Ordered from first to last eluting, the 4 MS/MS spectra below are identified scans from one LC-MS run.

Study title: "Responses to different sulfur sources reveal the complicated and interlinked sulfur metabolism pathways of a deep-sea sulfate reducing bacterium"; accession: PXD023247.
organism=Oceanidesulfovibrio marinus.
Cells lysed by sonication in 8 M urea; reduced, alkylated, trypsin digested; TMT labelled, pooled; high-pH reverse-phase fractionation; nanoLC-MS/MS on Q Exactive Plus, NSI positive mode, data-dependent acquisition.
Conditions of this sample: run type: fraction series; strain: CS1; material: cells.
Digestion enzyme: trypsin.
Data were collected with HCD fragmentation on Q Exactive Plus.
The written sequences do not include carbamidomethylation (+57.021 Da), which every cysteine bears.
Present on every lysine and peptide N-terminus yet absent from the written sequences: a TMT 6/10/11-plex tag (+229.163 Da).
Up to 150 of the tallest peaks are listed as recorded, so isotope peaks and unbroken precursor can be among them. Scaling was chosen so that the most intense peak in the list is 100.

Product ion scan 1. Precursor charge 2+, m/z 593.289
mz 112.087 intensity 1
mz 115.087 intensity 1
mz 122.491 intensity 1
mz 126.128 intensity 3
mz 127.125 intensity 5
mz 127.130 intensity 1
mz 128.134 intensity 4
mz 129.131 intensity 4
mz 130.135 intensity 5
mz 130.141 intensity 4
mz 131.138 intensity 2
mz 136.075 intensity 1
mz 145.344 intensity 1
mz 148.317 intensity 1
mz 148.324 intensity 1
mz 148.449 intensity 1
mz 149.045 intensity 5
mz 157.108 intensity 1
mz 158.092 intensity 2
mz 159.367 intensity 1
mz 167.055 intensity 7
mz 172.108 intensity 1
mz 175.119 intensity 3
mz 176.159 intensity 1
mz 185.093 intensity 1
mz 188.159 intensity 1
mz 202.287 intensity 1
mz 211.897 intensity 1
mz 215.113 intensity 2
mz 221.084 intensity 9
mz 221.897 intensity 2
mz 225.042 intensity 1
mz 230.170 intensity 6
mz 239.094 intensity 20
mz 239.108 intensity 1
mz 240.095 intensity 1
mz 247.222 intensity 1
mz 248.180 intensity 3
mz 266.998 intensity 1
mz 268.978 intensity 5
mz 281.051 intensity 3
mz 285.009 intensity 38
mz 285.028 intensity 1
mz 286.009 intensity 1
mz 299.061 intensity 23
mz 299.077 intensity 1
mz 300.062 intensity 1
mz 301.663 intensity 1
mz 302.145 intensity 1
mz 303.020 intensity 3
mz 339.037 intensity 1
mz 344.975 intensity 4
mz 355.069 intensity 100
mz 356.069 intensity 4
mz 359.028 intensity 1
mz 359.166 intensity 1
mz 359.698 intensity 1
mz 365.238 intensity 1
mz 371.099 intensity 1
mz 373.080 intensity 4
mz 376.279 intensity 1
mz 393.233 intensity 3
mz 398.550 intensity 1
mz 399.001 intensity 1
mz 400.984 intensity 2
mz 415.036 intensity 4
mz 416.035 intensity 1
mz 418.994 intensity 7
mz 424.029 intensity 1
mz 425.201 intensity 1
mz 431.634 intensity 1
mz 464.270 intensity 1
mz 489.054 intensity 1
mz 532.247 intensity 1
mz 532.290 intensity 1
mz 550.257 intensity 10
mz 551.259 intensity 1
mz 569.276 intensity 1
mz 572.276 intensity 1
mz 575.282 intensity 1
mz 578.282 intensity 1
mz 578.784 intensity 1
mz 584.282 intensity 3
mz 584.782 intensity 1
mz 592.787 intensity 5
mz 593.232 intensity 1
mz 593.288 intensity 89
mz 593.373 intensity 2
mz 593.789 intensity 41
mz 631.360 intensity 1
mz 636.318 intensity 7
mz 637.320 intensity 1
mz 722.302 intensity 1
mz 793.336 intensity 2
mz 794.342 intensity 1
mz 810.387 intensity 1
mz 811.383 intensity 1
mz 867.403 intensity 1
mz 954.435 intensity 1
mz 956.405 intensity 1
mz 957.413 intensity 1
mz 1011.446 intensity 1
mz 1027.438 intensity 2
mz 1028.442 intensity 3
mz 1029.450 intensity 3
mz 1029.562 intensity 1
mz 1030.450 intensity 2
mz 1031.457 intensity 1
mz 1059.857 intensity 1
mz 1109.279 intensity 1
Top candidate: YAGDSSGSGR - highly likely, 90%
Mods: only the fixed ones
Elemental formula: C45[13C]4H77N14[15N]O19
Calculated monoisotopic mass: 1184.5625 Da
Neutral mass: 1184.563 Da
Assigned peaks: 112.087 [imm(R-NH3)], 126.128 [reporter ion], 127.125 [reporter ion], 127.130 [reporter ion], 128.134 [reporter ion], 129.131 [reporter ion], 130.135 [reporter ion], 130.141 [reporter ion], 131.138 [reporter ion], 136.075 [imm(Y)], 157.108 [y1-H2O], 158.092 [y1-NH3], 175.119 [y1], 215.113 [y2-NH3], 230.170 [intact tag], 302.145 [y3-NH3], 359.166 [y4-NH3], 365.238 [a1], 393.233 [b1], 464.270 [b2], 532.247 [y6-H2O], 550.257 [y6], 551.259 [y6+i], 584.282 [prec-H2O^2], 584.782 [prec-H2O^2+i], 593.288 [prec^2], 593.789 [prec^2+i], 636.318 [b4], 637.320 [b4+i], 722.302 [y8], 793.336 [y9], 794.342 [y9+i], 810.387 [b6], 811.383 [b6+i], 867.403 [b7], 954.435 [b8]

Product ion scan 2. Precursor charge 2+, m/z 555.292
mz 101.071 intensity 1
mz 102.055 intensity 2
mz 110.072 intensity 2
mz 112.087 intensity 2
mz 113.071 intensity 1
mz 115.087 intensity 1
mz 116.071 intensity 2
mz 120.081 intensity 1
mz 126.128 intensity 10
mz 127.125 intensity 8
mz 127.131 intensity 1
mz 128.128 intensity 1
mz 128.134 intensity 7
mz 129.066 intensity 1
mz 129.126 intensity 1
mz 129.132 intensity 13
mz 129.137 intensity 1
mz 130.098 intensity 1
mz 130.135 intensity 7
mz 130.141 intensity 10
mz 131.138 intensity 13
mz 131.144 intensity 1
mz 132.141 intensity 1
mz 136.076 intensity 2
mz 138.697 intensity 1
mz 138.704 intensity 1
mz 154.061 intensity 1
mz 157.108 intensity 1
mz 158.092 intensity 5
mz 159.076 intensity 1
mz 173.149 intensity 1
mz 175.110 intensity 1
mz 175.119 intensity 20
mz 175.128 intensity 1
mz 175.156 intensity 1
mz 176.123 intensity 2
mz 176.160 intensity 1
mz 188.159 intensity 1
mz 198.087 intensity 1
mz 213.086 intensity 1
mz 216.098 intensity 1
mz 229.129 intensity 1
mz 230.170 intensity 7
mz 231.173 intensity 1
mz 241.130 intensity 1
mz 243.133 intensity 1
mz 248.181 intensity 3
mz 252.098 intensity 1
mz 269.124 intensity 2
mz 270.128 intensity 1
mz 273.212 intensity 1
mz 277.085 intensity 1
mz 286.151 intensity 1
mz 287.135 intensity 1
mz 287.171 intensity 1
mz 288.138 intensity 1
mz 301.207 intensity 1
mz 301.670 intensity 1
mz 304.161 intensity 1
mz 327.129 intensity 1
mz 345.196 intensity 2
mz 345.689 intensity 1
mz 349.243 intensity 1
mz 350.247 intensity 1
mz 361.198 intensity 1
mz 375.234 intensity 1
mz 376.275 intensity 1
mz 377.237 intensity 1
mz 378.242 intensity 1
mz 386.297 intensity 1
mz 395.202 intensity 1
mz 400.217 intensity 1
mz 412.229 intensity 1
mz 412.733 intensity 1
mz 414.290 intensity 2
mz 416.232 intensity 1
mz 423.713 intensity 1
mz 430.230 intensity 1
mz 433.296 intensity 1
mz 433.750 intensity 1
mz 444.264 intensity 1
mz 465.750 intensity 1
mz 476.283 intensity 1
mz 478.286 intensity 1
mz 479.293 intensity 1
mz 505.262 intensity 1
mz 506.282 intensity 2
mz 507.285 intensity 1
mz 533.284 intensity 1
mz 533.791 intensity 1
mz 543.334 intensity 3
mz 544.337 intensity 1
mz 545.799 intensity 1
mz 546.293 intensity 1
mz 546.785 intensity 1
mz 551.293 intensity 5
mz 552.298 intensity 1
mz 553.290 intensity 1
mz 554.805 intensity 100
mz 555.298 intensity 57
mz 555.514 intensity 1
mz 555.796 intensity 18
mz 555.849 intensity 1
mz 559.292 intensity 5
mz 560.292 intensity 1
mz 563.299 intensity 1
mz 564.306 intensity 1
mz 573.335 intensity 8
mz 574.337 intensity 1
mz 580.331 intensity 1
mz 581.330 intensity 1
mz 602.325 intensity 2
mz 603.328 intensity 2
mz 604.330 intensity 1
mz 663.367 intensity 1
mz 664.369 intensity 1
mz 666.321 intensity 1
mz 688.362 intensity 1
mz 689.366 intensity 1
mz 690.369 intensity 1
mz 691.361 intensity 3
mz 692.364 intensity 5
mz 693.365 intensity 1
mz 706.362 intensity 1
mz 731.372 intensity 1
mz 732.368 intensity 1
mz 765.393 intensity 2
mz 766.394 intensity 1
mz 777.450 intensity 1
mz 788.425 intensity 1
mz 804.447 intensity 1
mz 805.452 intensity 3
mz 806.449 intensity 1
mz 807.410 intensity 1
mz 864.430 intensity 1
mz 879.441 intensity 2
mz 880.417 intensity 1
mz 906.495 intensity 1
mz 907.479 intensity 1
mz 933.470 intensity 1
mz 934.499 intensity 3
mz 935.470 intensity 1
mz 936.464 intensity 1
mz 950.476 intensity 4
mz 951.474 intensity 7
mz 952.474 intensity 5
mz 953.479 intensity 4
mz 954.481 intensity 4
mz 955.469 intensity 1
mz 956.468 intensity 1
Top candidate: DVDFTGAR - almost certain, 99%
Mods: only the fixed ones
Elemental formula: C45[13C]4H77N12[15N]O16
Calculated monoisotopic mass: 1108.5716 Da
Neutral mass: 1108.569 Da
Assigned peaks: 112.087 [imm(R-NH3)], 120.081 [imm(F)], 126.128 [reporter ion], 127.125 [reporter ion], 127.131 [reporter ion], 128.128 [reporter ion], 128.134 [reporter ion], 129.126 [reporter ion], 129.132 [reporter ion], 129.137 [reporter ion], 130.135 [reporter ion], 130.141 [reporter ion], 131.138 [reporter ion], 131.144 [reporter ion], 132.141 [reporter ion+i], 157.108 [y1-H2O], 158.092 [y1-NH3], 175.119 [y1], 176.123 [y1+i], 229.129 [y2-NH3], 230.170 [intact tag], 231.173 [intact tag+i], 286.151 [y3-NH3], 345.196 [b1], 444.264 [b2], 533.284 [y5-H2O], 546.293 [prec-H2O^2], 546.785 [prec-NH3^2], 551.293 [y5], 552.298 [y5+i], 559.292 [b3], 560.292 [b3+i], 666.321 [y6], 706.362 [b4], 765.393 [y7], 766.394 [y7+i], 807.410 [b5], 864.430 [b6], 935.470 [b7]
Probably co-isolated: FEGQLER [z=2] - 304.161 [y2], 506.282 [b2], 563.299 [b3], 602.325 [y5], 691.361 [b4], 731.372 [y6], 804.447 [b5]

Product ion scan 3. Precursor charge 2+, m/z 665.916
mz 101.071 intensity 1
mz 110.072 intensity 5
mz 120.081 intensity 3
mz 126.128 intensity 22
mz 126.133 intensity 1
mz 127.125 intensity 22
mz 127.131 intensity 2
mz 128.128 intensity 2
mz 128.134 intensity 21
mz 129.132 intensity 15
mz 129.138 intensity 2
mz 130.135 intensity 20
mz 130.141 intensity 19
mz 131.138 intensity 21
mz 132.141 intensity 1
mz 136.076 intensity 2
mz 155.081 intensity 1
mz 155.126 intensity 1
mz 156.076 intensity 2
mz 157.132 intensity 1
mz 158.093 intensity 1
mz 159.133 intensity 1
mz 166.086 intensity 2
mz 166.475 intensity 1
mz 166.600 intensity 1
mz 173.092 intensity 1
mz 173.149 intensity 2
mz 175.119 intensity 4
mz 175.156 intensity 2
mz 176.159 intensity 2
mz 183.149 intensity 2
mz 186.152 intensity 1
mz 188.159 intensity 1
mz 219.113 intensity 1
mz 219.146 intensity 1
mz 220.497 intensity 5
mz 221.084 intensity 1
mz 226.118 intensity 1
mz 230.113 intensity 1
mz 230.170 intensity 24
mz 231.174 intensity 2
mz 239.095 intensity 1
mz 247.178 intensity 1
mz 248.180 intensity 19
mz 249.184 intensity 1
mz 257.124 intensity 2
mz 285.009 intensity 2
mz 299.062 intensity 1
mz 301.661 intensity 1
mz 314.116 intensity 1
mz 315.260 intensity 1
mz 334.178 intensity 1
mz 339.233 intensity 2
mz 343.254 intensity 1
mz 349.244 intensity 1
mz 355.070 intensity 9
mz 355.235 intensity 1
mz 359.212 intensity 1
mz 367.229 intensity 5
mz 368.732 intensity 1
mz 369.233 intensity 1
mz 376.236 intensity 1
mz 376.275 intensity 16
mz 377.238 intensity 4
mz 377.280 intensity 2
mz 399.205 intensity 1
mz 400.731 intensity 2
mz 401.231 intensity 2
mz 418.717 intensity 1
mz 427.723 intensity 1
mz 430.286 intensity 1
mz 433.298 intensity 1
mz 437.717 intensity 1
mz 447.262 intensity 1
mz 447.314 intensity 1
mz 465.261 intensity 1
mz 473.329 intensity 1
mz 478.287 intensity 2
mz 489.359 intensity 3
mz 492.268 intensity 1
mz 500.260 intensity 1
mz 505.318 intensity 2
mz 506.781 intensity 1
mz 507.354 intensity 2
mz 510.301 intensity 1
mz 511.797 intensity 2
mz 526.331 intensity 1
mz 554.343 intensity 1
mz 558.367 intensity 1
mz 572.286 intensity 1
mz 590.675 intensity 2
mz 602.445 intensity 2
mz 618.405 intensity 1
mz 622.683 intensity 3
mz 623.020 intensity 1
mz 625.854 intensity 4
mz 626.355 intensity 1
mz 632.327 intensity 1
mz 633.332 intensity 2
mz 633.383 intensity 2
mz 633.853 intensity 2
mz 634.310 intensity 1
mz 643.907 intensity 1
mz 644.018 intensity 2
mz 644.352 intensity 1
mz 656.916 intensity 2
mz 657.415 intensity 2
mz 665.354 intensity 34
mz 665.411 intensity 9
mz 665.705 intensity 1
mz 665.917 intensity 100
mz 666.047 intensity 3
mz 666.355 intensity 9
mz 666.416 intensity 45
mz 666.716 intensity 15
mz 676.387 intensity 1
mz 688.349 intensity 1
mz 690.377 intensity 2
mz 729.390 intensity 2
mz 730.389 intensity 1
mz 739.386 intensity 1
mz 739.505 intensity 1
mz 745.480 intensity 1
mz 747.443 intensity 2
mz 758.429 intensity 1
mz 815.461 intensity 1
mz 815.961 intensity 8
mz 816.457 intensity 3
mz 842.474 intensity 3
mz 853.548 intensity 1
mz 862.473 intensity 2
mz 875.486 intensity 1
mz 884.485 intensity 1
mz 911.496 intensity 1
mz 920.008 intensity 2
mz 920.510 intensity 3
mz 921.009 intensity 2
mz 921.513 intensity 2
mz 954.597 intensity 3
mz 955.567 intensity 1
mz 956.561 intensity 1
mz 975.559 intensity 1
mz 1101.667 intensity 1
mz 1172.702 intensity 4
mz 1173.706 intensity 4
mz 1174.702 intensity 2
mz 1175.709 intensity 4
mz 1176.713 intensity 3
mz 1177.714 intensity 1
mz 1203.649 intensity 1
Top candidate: FTGGHLLK - almost certain, 99%
Mods: only the fixed ones
Elemental formula: C57[13C]8H105N13[15N]2O14
Calculated monoisotopic mass: 1329.8175 Da
Neutral mass: 1329.817 Da
Assigned peaks: 110.072 [imm(H)], 120.081 [imm(F)], 126.128 [reporter ion], 126.133 [reporter ion], 127.125 [reporter ion], 127.131 [reporter ion], 128.128 [reporter ion], 128.134 [reporter ion], 129.132 [reporter ion], 129.138 [reporter ion], 130.135 [reporter ion], 130.141 [reporter ion], 131.138 [reporter ion], 132.141 [reporter ion+i], 230.170 [intact tag], 231.174 [intact tag+i], 349.244 [a1], 376.275 [y1], 377.238 [b1], 377.280 [y1+i], 478.287 [b2], 489.359 [y2], 602.445 [y3], 656.916 [prec-H2O^2], 657.415 [prec-H2O^2+i], 665.917 [prec^2], 666.416 [prec^2+i], 729.390 [b5], 730.389 [b5+i], 739.505 [y4], 842.474 [b6], 853.548 [y6], 954.597 [y7], 955.567 [b7]

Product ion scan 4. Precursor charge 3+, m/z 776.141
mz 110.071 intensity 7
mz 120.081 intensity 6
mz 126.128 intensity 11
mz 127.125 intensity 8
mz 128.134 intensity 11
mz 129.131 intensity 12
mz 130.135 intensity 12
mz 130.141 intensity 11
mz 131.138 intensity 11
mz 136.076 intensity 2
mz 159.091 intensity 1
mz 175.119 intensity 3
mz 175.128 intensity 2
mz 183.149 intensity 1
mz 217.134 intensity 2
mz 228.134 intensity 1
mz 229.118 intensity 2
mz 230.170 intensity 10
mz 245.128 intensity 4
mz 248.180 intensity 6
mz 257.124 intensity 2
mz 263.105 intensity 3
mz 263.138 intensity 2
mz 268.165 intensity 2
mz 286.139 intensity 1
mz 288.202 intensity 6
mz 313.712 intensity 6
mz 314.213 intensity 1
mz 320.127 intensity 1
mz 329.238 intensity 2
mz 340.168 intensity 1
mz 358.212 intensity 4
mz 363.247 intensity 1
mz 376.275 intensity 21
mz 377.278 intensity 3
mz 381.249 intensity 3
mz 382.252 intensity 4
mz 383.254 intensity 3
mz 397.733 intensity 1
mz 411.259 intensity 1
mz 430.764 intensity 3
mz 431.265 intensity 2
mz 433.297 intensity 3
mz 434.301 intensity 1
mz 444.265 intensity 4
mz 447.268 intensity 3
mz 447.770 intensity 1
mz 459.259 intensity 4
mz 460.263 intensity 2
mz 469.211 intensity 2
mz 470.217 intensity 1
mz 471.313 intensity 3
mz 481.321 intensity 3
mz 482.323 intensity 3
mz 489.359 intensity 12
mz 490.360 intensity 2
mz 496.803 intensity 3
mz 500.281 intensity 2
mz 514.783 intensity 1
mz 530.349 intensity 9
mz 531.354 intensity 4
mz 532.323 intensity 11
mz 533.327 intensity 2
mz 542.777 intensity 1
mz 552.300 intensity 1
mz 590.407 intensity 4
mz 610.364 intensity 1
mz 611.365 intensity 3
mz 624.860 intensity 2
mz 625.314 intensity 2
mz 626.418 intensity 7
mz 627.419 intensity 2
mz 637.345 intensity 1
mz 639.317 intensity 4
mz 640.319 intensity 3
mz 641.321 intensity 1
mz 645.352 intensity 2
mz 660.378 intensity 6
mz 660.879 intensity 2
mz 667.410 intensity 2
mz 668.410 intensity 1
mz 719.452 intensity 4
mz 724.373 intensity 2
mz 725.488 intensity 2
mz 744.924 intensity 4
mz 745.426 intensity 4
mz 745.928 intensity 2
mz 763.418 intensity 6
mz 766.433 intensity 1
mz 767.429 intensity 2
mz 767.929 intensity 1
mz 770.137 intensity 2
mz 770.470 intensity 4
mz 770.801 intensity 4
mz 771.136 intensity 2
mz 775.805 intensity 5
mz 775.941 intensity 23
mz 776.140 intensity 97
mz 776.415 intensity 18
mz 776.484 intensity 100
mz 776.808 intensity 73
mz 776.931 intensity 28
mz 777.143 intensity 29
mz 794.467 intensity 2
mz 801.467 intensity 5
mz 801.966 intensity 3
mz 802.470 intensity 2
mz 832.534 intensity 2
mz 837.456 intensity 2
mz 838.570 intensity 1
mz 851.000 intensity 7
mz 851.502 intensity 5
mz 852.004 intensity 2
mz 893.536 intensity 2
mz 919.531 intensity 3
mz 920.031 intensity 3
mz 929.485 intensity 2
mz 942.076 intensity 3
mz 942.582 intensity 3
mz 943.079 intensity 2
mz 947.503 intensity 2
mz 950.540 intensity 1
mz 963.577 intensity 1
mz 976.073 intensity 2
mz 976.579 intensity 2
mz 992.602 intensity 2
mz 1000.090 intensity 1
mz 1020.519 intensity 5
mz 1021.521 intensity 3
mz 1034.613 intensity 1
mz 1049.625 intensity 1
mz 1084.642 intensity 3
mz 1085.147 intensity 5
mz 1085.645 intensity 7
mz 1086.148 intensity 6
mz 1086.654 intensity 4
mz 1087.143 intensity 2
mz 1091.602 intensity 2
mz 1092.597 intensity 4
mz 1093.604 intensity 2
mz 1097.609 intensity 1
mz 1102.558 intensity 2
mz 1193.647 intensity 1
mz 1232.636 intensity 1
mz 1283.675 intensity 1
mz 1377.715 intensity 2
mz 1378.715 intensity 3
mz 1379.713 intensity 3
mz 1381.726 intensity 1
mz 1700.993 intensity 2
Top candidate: VDFIRPVFVGELVHLK - almost certain, 99%
Mods: only the fixed ones
Elemental formula: C106[13C]8H182N24[15N]2O25
Calculated monoisotopic mass: 2325.3979 Da
Neutral mass: 2325.401 Da
Assigned peaks: 110.071 [imm(H)], 120.081 [imm(F)], 126.128 [reporter ion], 127.125 [reporter ion], 128.134 [reporter ion], 129.131 [reporter ion], 130.135 [reporter ion], 130.141 [reporter ion], 131.138 [reporter ion], 230.170 [intact tag], 286.139 [int. VGE], 313.712 [y3^2], 314.213 [y3^2+i], 329.238 [b1], 363.247 [y4^2], 376.275 [y1], 377.278 [y1+i], 430.764 [b5^2], 431.265 [b5^2+i], 444.265 [b2], 489.359 [y2], 490.360 [y2+i], 626.418 [y3], 627.419 [y3+i], 725.488 [y4], 744.924 [b11^2], 745.426 [b11^2+i], 745.928 [b11^2+2i], 770.137 [prec-H2O^3], 770.470 [prec-NH3^3], 770.801 [prec-NH3^3+i], 771.136 [prec-NH3^3+2i], 776.140 [prec^3], 801.467 [b12^2], 801.966 [b12^2+i], 802.470 [b12^2+2i], 838.570 [y5], 851.000 [b13^2], 851.502 [b13^2+i], 852.004 [b13^2+2i], 919.531 [b14^2], 920.031 [b14^2+i], 942.076 [y14^2], 942.582 [y14^2+i], 943.079 [y14^2+2i], 976.073 [b15^2], 976.579 [b15^2+i], 1700.993 [b13]